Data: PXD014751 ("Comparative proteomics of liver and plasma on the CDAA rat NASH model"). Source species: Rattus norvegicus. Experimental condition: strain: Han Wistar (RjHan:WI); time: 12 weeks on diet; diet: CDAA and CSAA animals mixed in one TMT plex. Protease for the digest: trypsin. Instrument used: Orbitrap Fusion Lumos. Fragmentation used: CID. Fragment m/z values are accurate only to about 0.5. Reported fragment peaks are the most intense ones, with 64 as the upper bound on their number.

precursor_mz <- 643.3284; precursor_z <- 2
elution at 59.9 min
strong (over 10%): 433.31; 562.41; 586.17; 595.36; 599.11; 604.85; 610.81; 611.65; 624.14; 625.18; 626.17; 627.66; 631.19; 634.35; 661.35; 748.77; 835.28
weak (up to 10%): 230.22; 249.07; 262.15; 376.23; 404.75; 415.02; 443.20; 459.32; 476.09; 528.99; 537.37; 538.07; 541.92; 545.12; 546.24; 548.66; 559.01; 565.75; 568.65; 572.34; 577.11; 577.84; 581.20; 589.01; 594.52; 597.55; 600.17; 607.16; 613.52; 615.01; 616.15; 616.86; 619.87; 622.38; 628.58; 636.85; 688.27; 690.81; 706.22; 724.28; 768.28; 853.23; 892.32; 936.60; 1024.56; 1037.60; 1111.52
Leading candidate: M[Oxidation]TTTSSVEGK[TMT6plex] 99%
Chemical formula: C49[13C]4H93N12[15N]O21S; Calculated monoisotopic mass: 1284.6434 Da; Share of listed intensity explained: 46%; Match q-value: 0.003; Source protein: Dihydrofolate reductase (Dhfr, Q920D2); Residues: 38-47; Measured neutral mass: 1284.642 Da
Peak labels:
* 376.23 = y1
* 433.31 = y2
* 562.41 = y3
* 661.35 = y4
* 936.60 = y7
* 1037.60 = y8
* 249.07 = b2
* 538.07 = b5
* 625.18 = b6
* 724.28 = b7
* 853.23 = b8
* 607.16 = b6-H2O
* 706.22 = b7-H2O
* 892.32 = b9-H2O
* 835.28 = y6 or b8-H2O
* 634.35 = precursor-H2O^2
* 626.17 = b6 isotope